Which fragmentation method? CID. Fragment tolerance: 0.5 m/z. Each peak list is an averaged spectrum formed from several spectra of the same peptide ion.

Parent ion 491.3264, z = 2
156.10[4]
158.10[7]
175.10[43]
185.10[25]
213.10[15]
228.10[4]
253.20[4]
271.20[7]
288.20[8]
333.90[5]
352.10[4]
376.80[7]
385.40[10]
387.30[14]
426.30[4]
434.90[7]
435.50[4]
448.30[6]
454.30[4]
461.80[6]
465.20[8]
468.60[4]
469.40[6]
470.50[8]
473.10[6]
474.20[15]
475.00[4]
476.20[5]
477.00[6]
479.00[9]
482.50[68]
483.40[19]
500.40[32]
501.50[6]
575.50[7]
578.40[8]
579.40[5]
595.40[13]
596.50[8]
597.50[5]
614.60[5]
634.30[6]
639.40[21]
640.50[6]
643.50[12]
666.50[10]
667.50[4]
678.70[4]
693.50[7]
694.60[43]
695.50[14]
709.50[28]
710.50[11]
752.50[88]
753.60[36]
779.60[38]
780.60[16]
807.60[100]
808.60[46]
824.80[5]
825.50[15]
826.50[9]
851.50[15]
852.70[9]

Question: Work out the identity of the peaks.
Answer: 175.10 is y1 +R, 288.20 is y2 +I, 387.30 is y3 +V, 500.40 is y4 +L, 595.40 is b6, 694.60 is b7 +V, 807.60 is b8 +I, 158.10 is y1-NH3, 271.20 is y2-NH3, 454.30 is a5, 666.50 is a7 or y6-H2O, 482.50 is parent-H2O^2, 501.50 is y4 isotope, 695.50 is b7 isotope, 808.60 is b8 isotope

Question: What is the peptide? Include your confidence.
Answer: TVPLALVIR, strong, 95%

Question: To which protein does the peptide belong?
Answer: Nucleus-vacuole junction protein 2 (nvj2, O94464), residues 346 to 354.

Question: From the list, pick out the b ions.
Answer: b6, b7 and b8.

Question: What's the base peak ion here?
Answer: That's b8 at m/z 807.60, in other words the first 8 residues (TVPLALVI), charge 1+.